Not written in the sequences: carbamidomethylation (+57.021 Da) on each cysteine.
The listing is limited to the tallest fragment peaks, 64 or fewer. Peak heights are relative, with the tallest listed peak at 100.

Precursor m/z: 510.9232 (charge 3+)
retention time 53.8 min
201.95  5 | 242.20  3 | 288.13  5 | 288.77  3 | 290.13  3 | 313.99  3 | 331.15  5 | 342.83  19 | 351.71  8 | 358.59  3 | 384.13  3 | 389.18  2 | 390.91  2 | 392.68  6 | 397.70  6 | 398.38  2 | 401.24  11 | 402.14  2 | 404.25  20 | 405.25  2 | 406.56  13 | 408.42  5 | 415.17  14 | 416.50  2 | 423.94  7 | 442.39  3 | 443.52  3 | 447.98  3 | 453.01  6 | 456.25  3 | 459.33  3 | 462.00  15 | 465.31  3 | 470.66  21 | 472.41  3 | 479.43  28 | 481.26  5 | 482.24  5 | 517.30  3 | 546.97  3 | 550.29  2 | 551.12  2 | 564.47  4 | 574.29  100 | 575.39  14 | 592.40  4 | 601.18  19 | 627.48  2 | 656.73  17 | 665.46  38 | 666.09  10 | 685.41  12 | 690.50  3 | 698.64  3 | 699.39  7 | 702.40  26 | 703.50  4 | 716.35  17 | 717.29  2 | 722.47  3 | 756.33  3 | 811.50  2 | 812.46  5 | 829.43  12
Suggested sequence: SNEKEQIQGLNDR [70%]; else SNEKEQLQGLNDR [30%]
Observed mass: 1529.748 Da
Peak identities (best match): y2 at 290.13; b3 at 331.15; y6-H2O++ at 342.83; y6++ at 351.71; y10+++ at 401.24; y3 at 404.25; y3 isotope at 405.25; b7++ at 415.17; b4 at 459.33; y8++ at 472.41; b8++ at 479.43; y4 at 517.30; y5 at 574.29; y5 isotope at 575.39; y10++ at 601.18; y11++ at 665.46; y6 at 702.40; y6 isotope at 703.50; b6 at 716.35; b6 isotope at 717.29; y12++ at 722.47; b7 at 829.43

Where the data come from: The sample was sourced from Bos taurus. Conditions of this sample: material: brain cortex; health: healthy; treatment: adult (7-12 years). Protease for the digest: trypsin. The instrument in this experiment was LTQ Orbitrap; ions were fragmented by CID. Fragments were measured at unit resolution, so match them within 0.5 m/z.